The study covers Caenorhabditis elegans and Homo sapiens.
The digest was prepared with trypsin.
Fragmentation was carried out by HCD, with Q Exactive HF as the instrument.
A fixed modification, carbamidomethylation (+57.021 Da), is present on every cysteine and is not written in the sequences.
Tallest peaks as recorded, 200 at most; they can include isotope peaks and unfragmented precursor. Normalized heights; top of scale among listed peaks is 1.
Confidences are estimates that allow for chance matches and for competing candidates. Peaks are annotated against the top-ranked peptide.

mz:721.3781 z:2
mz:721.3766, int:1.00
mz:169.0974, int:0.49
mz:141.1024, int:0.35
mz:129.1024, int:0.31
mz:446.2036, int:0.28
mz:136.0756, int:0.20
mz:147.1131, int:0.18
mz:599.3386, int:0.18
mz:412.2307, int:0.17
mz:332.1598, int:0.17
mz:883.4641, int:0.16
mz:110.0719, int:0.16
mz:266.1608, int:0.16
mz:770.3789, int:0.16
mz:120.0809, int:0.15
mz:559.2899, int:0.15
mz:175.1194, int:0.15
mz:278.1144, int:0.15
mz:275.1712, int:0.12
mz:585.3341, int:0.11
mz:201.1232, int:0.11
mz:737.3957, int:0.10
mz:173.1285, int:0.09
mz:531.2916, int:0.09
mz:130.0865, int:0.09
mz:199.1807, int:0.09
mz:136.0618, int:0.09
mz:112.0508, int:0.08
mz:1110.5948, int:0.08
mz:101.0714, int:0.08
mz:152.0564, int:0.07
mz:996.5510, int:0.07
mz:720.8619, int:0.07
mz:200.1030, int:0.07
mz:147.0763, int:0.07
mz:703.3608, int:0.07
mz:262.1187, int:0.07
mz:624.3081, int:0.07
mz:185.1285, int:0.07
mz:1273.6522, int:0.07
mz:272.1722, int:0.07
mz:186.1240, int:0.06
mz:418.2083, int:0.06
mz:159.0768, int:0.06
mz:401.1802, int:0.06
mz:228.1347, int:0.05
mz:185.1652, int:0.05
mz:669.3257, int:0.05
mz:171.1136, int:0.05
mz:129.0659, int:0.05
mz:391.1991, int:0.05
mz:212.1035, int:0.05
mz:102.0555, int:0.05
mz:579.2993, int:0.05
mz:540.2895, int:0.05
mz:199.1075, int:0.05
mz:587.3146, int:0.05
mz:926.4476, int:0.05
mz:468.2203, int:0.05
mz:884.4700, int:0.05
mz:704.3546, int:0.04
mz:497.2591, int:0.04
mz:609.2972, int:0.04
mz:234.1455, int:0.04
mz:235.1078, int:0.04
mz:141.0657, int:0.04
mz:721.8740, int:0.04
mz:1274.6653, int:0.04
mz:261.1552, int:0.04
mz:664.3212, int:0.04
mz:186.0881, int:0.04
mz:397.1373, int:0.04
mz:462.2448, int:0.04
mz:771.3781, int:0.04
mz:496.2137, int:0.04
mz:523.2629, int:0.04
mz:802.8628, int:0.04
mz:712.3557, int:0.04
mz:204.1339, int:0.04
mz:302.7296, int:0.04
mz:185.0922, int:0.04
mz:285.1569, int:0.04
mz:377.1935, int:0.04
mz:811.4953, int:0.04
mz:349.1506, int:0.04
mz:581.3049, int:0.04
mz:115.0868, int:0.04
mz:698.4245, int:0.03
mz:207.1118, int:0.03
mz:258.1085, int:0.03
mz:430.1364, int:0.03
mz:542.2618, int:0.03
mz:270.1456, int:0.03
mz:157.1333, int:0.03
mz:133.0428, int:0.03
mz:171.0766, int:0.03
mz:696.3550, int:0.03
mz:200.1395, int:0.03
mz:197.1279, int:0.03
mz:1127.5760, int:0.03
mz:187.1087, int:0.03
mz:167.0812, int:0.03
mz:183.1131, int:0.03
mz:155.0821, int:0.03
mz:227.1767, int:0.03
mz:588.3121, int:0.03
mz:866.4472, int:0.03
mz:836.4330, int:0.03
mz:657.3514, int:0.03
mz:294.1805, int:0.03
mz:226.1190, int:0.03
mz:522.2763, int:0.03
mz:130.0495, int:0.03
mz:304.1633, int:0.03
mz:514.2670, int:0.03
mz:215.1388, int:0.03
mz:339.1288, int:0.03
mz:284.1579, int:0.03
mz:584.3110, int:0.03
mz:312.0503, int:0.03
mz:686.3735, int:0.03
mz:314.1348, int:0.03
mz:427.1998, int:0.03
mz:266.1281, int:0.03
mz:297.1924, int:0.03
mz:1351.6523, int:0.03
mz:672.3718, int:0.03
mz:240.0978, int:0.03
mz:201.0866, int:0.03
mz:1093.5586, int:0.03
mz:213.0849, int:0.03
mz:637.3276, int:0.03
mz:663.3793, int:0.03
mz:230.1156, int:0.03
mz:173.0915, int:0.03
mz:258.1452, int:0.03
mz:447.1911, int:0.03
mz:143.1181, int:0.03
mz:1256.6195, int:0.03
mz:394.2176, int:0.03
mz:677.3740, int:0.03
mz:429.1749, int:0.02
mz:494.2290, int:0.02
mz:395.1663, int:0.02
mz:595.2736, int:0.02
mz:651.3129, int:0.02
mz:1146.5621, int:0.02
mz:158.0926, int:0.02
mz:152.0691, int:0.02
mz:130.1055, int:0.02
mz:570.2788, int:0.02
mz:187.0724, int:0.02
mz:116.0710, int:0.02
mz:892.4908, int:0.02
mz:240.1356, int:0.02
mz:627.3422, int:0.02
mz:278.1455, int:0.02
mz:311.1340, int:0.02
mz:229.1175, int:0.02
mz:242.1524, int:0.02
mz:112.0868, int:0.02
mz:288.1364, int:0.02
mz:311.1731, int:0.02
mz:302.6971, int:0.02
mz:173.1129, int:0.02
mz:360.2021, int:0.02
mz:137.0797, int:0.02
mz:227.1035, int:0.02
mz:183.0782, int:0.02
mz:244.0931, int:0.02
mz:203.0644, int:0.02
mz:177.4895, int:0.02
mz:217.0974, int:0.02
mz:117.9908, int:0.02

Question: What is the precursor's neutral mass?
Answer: 1440.742 Da, the result of (m/z minus 1.00728) times 2.

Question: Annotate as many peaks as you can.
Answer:
101.0714  imm Q
102.0555  imm E
110.0719  imm H
129.0659  y1-H2O
130.0495  y1-NH3
136.0756  imm Y
137.0797  imm Y iso1
141.1024  a2
147.0763  y1
169.0974  b2
258.1452  y2-NH3
275.1712  y2
304.1633  a3
332.1598  b3
349.1506  internal AYN
391.1991  internal YNI
394.2176  y3-H2O
395.1663  internal EQH
412.2307  y3
418.2083  a4
429.1749  b4-NH3
446.2036  b4
496.2137  internal TEQH
522.2763  y4-H2O
523.2629  y4-NH3
531.2916  a5
540.2895  y4
542.2618  b5-NH3
559.2899  b5
637.3276  y10^2
669.3257  y5
672.3718  b6
721.3766  precursor^2
721.8740  precursor^2 iso1
770.3789  y6
771.3781  y6 iso1
883.4641  y7
884.4700  y7 iso1
996.5510  y8
1093.5586  y9-NH3
1110.5948  y9
1256.6195  y10-NH3
1273.6522  y10
1274.6653  y10 iso1

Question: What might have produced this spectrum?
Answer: PAYNIITEQHKQ (prob. 99%)

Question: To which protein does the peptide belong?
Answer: MICOS complex subunit Mic10 (F54A3.5, Q9N4K0, Caenorhabditis elegans), residues 94 to 105.